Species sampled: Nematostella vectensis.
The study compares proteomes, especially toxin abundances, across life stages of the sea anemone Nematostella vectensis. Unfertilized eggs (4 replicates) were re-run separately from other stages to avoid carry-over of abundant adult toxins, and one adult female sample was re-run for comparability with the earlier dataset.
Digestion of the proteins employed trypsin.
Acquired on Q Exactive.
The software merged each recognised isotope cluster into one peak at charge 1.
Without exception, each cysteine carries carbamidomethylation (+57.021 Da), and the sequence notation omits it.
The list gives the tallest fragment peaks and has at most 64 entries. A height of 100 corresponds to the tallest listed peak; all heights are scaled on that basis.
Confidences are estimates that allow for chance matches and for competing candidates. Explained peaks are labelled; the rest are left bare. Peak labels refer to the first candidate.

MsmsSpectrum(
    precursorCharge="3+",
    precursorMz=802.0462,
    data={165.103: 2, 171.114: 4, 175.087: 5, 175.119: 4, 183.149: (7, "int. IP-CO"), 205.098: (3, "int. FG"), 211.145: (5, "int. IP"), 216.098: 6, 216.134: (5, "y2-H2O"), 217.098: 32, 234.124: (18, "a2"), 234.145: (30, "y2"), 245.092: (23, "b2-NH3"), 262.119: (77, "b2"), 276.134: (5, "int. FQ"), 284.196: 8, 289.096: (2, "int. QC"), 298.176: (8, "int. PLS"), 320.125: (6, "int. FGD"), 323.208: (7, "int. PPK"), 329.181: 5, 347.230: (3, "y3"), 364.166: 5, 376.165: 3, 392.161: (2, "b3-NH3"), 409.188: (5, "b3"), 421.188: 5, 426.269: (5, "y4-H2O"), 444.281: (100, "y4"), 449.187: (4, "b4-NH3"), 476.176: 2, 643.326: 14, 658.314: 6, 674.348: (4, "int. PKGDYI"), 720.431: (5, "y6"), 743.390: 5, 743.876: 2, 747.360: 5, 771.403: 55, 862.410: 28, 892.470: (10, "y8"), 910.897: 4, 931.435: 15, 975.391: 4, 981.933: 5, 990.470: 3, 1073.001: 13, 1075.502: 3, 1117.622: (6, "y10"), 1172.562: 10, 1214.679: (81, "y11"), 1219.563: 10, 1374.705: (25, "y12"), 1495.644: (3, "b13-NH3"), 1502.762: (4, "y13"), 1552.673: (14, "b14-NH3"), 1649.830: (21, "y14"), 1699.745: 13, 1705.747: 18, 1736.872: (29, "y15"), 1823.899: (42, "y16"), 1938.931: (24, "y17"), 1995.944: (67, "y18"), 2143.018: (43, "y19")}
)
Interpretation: FNFGDSSFQCPPKGDYIPLSK
Confidence: 99%
PTMs: only the fixed ones | Elemental formula: C110H158N26O33S | Calculated monoisotopic mass: 2403.1205 Da | Backbone bonds with an ion: 15 of 20 | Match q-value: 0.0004 | Protein: ATP-dependent RNA helicase (NEMVEDRAFT_v1g199320, A7RMK9) | Neutral mass: 2403.117 Da | Order not shown by the fragments: F1-N2, P12-K13, G14-D15, Y16-I17, S20-K21